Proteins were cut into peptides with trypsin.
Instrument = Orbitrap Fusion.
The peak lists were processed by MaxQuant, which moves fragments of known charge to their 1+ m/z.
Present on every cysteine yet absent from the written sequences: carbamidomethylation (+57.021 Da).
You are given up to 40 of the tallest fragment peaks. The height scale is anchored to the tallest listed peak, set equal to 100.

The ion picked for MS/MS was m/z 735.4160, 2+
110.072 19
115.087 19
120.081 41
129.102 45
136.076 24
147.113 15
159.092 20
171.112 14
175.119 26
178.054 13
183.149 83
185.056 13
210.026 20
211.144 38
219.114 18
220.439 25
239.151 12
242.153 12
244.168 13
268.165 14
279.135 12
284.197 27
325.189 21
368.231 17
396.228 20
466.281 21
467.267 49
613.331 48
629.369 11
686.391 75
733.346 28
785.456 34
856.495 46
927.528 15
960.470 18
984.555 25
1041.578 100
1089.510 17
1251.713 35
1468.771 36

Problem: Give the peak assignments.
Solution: 175.119 -> y1, 629.369 -> y7, 686.391 -> y8, 785.456 -> y9, 856.495 -> y10, 927.528 -> y11, 984.555 -> y12, 1041.578 -> y13, 1251.713 -> y15, 219.114 -> b2, 268.165 -> PLG internal, 120.081 -> immonium F

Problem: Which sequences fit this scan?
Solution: FAPLGGAAVGGVGAAVR
How sure: 99%

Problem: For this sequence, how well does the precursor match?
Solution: The computed m/z is 735.4148; the error is therefore +1.6 ppm.

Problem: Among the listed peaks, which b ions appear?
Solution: b2.

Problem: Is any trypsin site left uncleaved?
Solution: No, none.